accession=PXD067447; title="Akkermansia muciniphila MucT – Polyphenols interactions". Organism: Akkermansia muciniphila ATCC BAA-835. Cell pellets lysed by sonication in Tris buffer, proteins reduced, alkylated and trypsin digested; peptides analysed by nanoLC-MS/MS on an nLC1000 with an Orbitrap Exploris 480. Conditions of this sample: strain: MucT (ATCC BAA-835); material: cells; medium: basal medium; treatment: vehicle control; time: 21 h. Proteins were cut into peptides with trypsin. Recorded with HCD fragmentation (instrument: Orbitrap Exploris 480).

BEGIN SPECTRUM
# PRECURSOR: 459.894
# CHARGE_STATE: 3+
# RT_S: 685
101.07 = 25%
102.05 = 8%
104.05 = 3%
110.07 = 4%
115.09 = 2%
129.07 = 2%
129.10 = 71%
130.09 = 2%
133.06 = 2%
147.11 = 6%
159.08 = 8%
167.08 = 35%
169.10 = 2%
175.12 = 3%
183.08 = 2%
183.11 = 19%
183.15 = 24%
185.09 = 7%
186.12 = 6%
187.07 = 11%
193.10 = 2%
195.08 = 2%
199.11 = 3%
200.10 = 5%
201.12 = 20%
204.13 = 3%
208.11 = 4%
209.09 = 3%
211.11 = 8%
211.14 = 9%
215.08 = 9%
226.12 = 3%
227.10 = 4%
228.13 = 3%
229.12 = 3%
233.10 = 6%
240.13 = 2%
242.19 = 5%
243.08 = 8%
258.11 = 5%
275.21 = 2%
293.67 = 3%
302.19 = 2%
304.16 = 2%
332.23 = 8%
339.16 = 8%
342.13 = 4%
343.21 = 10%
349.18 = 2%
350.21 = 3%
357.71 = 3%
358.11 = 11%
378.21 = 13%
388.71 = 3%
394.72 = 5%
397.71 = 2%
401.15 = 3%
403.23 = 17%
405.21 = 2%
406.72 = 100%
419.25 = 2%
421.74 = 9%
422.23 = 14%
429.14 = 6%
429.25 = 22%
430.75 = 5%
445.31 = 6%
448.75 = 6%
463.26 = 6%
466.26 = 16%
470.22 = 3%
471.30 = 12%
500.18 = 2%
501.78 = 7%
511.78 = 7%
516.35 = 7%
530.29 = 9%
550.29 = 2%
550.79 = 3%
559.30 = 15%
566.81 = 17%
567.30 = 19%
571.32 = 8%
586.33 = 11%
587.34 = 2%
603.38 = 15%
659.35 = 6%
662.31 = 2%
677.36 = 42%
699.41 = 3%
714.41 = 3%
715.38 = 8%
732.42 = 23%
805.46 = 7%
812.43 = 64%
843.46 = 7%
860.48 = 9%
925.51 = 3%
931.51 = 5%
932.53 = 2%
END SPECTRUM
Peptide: EMDAAQESALGKK
Confidence: 99%
Calculated monoisotopic mass: 1376.6606 Da
Share of listed intensity explained: 32%
Backbone bonds with an ion: 11 of 12
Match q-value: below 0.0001
Organism: Akkermansia muciniphila
Annotated peaks: Q immonium at 101.07, a1 at 102.05, M immonium at 104.05, y1-18 at 129.10, y1-17 at 130.09, y1 at 147.11, a2 at 233.10, b2-18 at 243.08, int. DAA at 258.11, y2 at 275.21, y6(2+) at 302.19, y3 at 332.23, y7-18(2+) at 357.71, b3-18 at 358.11, y8-18(2+) at 421.74, y8-17(2+) at 422.23, b4-18 at 429.14, y8(2+) at 430.75, y4 at 445.31, y9(2+) at 466.26, b5-18 at 500.18, y10(2+) at 501.78, y5 at 516.35, y11-18(2+) at 550.29, y11-17(2+) at 550.79, y11(2+) at 559.30, y6 at 603.38, y7-18 at 714.41, y7 at 732.42, y8-17 at 843.46, y8 at 860.48